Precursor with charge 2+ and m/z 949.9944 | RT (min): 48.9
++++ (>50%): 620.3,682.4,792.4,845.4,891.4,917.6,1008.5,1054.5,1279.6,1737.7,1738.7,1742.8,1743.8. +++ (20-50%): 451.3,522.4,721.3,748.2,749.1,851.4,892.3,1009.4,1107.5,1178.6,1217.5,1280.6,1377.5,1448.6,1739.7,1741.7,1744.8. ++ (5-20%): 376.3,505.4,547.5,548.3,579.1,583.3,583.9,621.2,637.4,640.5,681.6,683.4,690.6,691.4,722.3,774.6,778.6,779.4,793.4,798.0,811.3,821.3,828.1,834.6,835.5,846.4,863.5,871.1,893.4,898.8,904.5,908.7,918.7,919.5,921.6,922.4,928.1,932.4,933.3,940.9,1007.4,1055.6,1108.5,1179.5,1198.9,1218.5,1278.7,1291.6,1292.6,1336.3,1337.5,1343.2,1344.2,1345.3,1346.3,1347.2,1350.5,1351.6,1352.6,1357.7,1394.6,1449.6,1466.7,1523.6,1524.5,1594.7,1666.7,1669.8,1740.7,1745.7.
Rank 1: [TMTpro]-AEDTAVYYC[Carbamidomethyl]AK[TMTpro]
ID confidence: secure, 99%
PTMs: a TMTpro tag on the N-terminus, carbamidomethylation on C9 and a TMTpro tag on K11 | Chemical formula: C72[13C]14H133N15[15N]4O26S | Monoisotopic mass: 1897.9741 Da | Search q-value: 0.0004 | Neutral mass: 1897.974 Da | Residues the ladder does not order: none
Assigned peaks: 376.3 = b1, 451.3 = y1, 522.4 = y2, 620.3 = b3, 621.2 = b3 13C, 640.5 = y8++, 682.4 = y3, 683.4 = y3 13C, 721.3 = b4, 722.3 = b4 13C, 792.4 = b5, 793.4 = b5 13C, 845.4 = y4, 846.4 = y4 13C, 863.5 = a6, 891.4 = b6, 892.3 = b6 13C, 940.9 = prec-H2O++, 1008.5 = y5, 1009.4 = y5 13C, 1054.5 = b7, 1055.6 = b7 13C, 1107.5 = y6, 1108.5 = y6 13C, 1178.6 = y7, 1179.5 = y7 13C, 1217.5 = b8, 1218.5 = b8 13C, 1279.6 = y8, 1280.6 = y8 13C, 1377.5 = b9, 1394.6 = y9, 1448.6 = b10, 1449.6 = b10 13C, 1523.6 = y10, 1524.5 = y10 13C

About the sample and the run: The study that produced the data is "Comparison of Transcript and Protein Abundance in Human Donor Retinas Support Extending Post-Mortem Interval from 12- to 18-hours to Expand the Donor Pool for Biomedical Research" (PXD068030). Biological source: Homo sapiens. Experimental condition: material: retina (macular punch inferior to fovea); mixed in multiplex: post-mortem interval 12 h and 18 h, 7 donors; fraction: high pH fraction 22% acetonitrile. Digestion: trypsin. Recorded with CID fragmentation (instrument: Orbitrap Eclipse). Fragment tolerance: 0.5 m/z.